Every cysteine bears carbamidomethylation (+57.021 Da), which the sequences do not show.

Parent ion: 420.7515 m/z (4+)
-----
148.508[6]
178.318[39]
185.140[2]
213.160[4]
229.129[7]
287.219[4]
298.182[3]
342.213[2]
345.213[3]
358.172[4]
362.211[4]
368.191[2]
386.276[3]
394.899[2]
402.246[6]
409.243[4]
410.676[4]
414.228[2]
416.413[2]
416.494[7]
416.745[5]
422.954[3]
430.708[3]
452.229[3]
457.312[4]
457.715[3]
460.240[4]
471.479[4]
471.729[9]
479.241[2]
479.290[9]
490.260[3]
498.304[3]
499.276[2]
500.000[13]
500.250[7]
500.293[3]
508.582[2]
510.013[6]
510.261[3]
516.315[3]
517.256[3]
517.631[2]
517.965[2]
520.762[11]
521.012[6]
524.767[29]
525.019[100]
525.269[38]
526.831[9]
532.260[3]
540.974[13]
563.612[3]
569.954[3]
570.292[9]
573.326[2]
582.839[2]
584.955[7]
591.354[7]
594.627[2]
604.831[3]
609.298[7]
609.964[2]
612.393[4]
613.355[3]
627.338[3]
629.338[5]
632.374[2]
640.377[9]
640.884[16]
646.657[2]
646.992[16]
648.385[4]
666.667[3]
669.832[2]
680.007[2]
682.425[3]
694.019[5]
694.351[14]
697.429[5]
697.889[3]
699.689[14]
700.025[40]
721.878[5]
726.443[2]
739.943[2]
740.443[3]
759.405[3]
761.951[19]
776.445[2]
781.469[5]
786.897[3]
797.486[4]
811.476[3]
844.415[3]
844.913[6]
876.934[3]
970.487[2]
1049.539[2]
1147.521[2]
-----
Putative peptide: LRDLPQALKEVLER (0.99)
Elemental formula: C74H130N22O22
Calculated mass: 1678.9730 Da
Error: +2.3 ppm
Explained intensity: 21%
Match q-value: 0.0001
Measured neutral mass: 1678.977 Da
Peak assignments: 516.315 = y4 | 479.290 = y8^2 | 394.899 = y10^3 | 648.385 = y11^2 | 500.293 = z4 | 629.338 = z5 | 640.377 = z11^2 | 697.889 = z12^2 | 517.631 = z13^3 | 498.304 = b4 | 298.182 = b5^2 | 362.211 = b6^2 | 582.839 = b10^2 | 632.374 = b11^2 | 287.219 = c2 | 402.246 = c3 | 740.443 = c6 | 811.476 = c7 | 526.831 = c9^2 | 591.354 = c10^2 | 640.884 = c11^2 | 697.429 = c12^2 | 761.951 = c13^2 | 368.191 = b3-NH3 | 776.445 = b7-H2O | 416.494 = precursor-NH3^4 | 416.745 = precursor-NH3^4 13C | 517.965 = z13^3 13C

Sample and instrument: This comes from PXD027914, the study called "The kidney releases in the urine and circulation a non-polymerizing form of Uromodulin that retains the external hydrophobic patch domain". The digestion used trypsin. Fragmentation used: EThcD.